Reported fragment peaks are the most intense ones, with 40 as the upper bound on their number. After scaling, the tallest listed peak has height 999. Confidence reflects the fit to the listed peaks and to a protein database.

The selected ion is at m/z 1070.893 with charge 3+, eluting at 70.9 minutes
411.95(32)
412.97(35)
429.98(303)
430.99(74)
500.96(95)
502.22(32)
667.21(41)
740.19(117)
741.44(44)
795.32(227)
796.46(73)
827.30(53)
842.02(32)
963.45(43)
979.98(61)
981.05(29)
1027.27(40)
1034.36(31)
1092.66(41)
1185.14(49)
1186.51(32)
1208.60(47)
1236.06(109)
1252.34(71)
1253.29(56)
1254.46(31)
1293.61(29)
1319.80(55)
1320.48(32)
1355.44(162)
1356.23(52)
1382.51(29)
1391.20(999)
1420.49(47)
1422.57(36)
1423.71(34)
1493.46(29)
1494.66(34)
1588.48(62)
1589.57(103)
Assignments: 411.95 (y4-H2O) | 412.97 (y4-NH3) | 429.98 (y4) | 430.99 (y4 isotope) | 500.96 (y5) | 667.21 (b6) | 740.19 (y8) | 795.32 (b7) | 796.46 (b7 isotope) | 963.45 (b9) | 1027.27 (y11) | 1034.36 (b10) | 1185.14 (b24++) | 1236.06 (b25++) | 1252.34 (y13) | 1253.29 (y13 isotope) | 1293.61 (b13) | 1319.80 (b27++) | 1391.20 (b29++) | 1422.57 (b14) | 1423.71 (b14 isotope) | 1588.48 (y17)
Sequences that fit: {"VRNLLAQPAAGTTEAKPAPAPQADTPAAAPQGE picked at isotope +1": "very low", "VRNLLAQPAAGTTEAKPAPAPQ[Deamidated]ADTPAAAPQGE": "very low", "VRN[Deamidated]LLAQPAAGTTEAKPAPAPQADTPAAAPQGE": "very low", "VRNLLAQ[Deamidated]PAAGTTEAKPAPAPQADTPAAAPQGE": "very low"}

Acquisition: Sample species: Escherichia coli. The protease here was trypsin. The spectra come from LTQ Orbitrap Elite, and fragmentation was by CID. Fragment tolerance: 0.5 m/z.